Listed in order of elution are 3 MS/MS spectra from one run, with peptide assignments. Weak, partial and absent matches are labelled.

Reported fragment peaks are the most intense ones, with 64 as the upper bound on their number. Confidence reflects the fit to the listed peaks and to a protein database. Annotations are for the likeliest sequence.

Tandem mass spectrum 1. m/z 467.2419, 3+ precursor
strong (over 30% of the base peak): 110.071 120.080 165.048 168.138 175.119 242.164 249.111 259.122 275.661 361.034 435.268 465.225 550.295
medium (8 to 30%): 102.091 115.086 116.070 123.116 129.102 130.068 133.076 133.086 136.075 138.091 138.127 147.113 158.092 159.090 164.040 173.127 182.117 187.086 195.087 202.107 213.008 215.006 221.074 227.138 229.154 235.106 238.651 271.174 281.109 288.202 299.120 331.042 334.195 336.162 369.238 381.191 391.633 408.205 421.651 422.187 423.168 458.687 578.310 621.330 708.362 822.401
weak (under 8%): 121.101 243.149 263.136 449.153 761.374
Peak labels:
y1 175.119
y2 288.202
y3 435.268
y4 550.295
y5 621.330
y6 708.362
y8 822.401
b3 408.205
b4 465.225
b5 578.310
y1-NH3 158.092
y2-NH3 271.174
b8-H2O 761.374
b8-H2O 2+ 381.191
a1 130.068
a2 243.149
immonium H 110.071
immonium F 120.080
Best hit: [Delta:H(2)C(2)]-MLHGIGGSADFLR 85% / other 15%
Calculated mass: 1398.7078 Da
Order not shown by the fragments: M1-H3

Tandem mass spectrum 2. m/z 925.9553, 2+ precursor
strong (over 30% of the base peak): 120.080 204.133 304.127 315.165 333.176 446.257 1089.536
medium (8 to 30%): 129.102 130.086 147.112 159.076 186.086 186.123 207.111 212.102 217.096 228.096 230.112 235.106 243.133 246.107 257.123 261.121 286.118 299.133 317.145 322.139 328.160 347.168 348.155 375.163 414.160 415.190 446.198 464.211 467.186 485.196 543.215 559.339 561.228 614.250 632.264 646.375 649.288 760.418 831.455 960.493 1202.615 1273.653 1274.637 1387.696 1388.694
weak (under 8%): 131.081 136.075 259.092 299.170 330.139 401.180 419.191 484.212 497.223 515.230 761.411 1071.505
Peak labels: none
Best hit: unknown

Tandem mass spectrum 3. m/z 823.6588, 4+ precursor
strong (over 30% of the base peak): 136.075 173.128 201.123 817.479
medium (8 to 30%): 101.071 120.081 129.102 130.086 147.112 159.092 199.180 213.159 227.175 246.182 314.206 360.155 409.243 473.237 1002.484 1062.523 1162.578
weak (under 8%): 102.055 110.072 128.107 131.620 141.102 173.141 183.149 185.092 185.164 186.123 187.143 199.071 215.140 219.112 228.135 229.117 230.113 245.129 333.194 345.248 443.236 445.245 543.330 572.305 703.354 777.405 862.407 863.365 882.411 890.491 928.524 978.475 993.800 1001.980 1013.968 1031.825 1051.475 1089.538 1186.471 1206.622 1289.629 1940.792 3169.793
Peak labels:
y1 147.112
y2 246.182
y3 345.248
y3 2+ 173.128
b2 201.123
b3 314.206
b9 1062.523
y1-H2O 129.102
y1-NH3 130.086
int. VL-CO 185.164
int. LI-CO 199.180
int. VL 213.159
int. LI 227.175
int. VQ 228.135
int. PF 245.129
immonium Q 101.071
immonium E 102.055
immonium H 110.072
immonium F 120.081
immonium Y 136.075
immonium W 159.092
Best hit: TVLIYGHYDVQPAGIEDGWDTEPFELVVK as its M+1 isotope 90%
Calculated mass: 3289.6183 Da
Order not shown by the fragments: T1-V2, I4-D9, V10-L26

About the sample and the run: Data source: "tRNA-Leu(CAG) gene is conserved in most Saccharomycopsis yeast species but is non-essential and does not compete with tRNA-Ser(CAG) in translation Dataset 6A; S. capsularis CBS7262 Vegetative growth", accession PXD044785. The biological source of the sample is Saccharomycopsis capsularis. Sample conditions: strain: CBS7262; material: cells; time: vegetative growth, 3 days; medium: YPD agar. The protease used was trypsin. Spectra were acquired by HCD fragmentation; the instrument was Q Exactive.